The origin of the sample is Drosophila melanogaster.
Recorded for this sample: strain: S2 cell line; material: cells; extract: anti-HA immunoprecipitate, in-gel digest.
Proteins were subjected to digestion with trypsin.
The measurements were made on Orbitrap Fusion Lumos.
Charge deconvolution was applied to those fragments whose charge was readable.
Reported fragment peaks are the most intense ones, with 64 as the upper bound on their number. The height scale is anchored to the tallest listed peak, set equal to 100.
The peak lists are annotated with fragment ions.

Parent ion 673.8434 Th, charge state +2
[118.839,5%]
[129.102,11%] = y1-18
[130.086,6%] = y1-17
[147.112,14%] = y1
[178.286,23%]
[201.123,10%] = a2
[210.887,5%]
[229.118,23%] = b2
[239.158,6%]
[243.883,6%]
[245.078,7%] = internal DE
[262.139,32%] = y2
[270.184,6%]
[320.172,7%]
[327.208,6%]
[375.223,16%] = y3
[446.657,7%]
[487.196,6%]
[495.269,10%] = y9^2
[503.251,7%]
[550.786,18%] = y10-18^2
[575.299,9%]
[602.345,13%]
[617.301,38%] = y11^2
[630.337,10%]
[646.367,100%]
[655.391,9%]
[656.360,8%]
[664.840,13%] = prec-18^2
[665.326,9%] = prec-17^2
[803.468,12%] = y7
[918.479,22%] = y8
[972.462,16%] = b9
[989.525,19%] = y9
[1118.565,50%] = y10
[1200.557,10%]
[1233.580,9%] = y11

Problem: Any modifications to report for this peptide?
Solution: No, none.

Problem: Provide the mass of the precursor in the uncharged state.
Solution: The m/z less the proton mass (1.00728), all multiplied by 2, is 1345.672 Da.

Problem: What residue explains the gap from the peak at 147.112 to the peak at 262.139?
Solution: The observed gap, 115.027, agrees with the residue mass of aspartate (D), 115.027.

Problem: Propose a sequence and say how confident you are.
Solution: LDEADKNSVLDK, 0.99

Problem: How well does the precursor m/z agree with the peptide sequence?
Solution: Theoretical m/z = 673.8435, thus error = -0.2 ppm.

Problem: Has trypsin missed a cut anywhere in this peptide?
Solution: 1 altogether: after K6.

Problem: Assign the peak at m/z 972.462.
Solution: m/z 972.462 represents b9, namely the first 9 residues (LDEADKNSV), charge 1+.